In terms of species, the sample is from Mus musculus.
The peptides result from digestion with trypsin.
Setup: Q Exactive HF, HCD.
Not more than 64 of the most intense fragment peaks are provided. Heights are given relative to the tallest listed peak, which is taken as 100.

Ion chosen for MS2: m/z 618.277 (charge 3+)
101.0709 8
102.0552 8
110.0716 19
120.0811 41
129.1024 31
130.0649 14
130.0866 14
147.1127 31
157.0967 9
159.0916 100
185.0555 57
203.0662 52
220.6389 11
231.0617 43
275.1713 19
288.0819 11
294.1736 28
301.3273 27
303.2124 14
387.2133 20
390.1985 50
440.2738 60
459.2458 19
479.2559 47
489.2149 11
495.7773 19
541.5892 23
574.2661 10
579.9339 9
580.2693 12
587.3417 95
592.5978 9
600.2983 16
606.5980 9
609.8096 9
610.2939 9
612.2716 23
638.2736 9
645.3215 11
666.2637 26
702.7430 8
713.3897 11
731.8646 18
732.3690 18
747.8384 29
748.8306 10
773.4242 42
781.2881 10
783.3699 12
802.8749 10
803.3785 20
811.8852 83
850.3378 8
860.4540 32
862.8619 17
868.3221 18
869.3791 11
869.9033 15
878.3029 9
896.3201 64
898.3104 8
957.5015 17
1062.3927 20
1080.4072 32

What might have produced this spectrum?
DDGCYRGEPSWFHRK - very high

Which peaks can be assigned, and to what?
y1+ at 147.1127, y2+ at 303.2124, y3+ at 440.2738, y3++ at 220.6389, y4+ at 587.3417, y4++ at 294.1736, y5+ at 773.4242, y5++ at 387.2133, y6+ at 860.4540, y7+ at 957.5015, y7++ at 479.2559, y11++ at 731.8646, y12++ at 783.3699, y13++ at 811.8852, y13+++ at 541.5892, y14+++ at 579.9339, b2+ at 231.0617, b3+ at 288.0819, b8+ at 896.3201, b10+ at 1080.4072, y1-H2O+ at 129.1024, y1-NH3+ at 130.0866, y13-H2O++ at 802.8749, y13-NH3++ at 803.3785, b8-H2O+ at 878.3029, b10-H2O+ at 1062.3927, a2+ at 203.0662, a8+ at 868.3221, precursor-H2O+++ at 612.2716, immonium E at 102.0552, immonium H at 110.0716, immonium F at 120.0811, immonium W at 159.0916, y14+++ isotope at 580.2693, y11++ isotope at 732.3690